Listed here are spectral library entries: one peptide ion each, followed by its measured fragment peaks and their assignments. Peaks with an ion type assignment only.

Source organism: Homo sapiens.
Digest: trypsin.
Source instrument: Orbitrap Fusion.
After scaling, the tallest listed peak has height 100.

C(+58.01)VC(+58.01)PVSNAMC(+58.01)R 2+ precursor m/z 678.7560
134.026 16 a1
175.117 8 y1
233.094 59 a2
261.089 45 b2
468.206 19 y8^2+
548.717 19 y9^2+
739.284 36 y6
838.348 17 y7
935.406 100 y8
1096.422 37 y9
Confidence: 0.99

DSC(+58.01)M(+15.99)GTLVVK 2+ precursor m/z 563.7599
129.102 26 y1-H2O
130.086 19 y1-NH3
147.112 55 y1
175.071 35 a2
203.065 19 b2
246.180 64 y2
345.249 25 y3
346.070 29 b3-H2O
364.083 8 b3
382.223 9 y7^2+
430.733 16 y8-CH4SO^2+
458.333 13 y4
462.731 32 y8^2+
506.241 8 y9^2+
531.761 26 precursor-CH4SO^2+
554.760 20 precursor-H2O^2+
559.379 10 y5
616.403 100 y6
699.440 20 y7-CH4SO
763.436 52 y7
764.267 7 b7-H2O
924.453 37 y8
Confidence: 0.99

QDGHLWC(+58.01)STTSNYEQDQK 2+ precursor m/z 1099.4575
257.161 7 y2-H2O
258.146 10 y2-NH3
275.171 15 y2
390.197 10 y3
420.163 8 b4-H2O
421.148 17 b4-NH3
518.257 8 y4
534.226 13 b5-NH3
551.257 18 b5
647.300 11 y5
737.334 13 b6
949.402 9 y15^2+
977.914 15 y16^2+
1011.435 13 y8
1090.449 52 precursor-H2O^2+
1090.946 100 precursor-NH3^2+
1461.573 22 y12
1647.643 30 y13
Confidence: 0.99